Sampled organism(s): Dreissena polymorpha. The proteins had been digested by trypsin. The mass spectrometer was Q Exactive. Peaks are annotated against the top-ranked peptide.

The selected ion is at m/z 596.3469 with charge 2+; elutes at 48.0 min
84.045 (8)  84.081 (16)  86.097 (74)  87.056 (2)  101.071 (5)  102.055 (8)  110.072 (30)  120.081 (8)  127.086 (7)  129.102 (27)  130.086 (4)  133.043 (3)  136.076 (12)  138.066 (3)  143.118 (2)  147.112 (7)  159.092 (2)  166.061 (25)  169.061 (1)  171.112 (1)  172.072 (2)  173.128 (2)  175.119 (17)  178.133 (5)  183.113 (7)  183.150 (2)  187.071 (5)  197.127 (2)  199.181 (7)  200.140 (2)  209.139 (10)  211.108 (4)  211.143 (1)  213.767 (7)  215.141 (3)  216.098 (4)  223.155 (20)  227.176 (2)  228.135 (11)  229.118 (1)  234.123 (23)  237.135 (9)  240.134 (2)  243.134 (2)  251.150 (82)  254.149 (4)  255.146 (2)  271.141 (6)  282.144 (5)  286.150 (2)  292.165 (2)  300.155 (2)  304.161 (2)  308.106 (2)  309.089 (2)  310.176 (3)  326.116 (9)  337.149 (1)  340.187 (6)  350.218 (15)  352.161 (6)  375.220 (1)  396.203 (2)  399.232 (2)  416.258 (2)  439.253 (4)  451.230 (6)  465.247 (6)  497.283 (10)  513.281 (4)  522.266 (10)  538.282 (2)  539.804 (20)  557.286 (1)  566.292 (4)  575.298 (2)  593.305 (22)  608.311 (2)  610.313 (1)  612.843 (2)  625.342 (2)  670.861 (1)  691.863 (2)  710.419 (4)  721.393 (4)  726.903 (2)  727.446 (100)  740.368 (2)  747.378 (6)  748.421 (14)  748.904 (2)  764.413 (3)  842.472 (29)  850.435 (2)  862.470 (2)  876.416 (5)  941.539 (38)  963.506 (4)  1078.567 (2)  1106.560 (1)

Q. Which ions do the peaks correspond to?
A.
175.119: y1
416.258: y3
727.446: y6
842.472: y7
941.539: y8
539.804: y9 2+
251.150: b2
350.218: b3
465.247: b4
286.150: y2-NH3
399.232: y3-NH3
710.419: y6-NH3
223.155: a2
197.127: int. TL-H2O
199.181: int. LL-CO
209.139: int. HV-CO
215.141: int. TL
227.176: int. LL
237.135: int. HV
352.161: int. HVD
84.045: immonium Q-NH3
86.097: immonium L/I
101.071: immonium Q
110.072: immonium H

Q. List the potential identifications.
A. LHVDPTLLQR
How sure: 99%

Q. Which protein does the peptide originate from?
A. Proline iminopeptidase (DPMN_057837, A0A9D4HFD0), residues 237 to 246.

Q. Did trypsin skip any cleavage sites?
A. No.